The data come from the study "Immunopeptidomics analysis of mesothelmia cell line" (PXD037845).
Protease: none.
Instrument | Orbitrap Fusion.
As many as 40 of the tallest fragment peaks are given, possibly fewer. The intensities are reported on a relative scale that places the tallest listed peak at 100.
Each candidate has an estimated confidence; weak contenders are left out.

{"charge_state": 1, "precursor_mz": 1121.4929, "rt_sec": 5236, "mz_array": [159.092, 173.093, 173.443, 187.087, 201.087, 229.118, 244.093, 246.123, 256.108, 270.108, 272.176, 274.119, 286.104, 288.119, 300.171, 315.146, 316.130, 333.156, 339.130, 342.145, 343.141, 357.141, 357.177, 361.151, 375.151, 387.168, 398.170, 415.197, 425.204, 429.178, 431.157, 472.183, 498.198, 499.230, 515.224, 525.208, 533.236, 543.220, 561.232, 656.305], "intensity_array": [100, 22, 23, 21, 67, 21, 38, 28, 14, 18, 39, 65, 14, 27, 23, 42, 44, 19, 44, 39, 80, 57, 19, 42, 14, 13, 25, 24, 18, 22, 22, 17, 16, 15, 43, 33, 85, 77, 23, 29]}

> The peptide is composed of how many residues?
Residues: 9.

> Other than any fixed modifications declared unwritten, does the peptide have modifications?
No, none.

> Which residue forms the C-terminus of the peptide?
W, that is, tryptophan.

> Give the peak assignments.
y2 +QW 333.16 | b2 +AE 201.09 | b3 +S 288.12 | b4 +S 375.15 | b5 +W 561.23 | y1-H2O 187.09 | y2-H2O 315.15 | b4-H2O 357.14 | b5-H2O 543.22 | b6-H2O 656.31 | a2 173.09 | a5 533.24 | SSW-H2O internal 343.14 | IDQ internal 357.18 | SSW internal 361.15 | WID internal 415.20 | imm. W 159.09

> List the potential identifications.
{"AESSWIDQW": 0.99}

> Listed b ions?
b2, b3, b4 and b5.

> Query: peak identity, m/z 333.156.
At m/z 333.156 the ion is y2, which denotes the last 2 residues (QW), charge 1+.

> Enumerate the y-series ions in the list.
y2.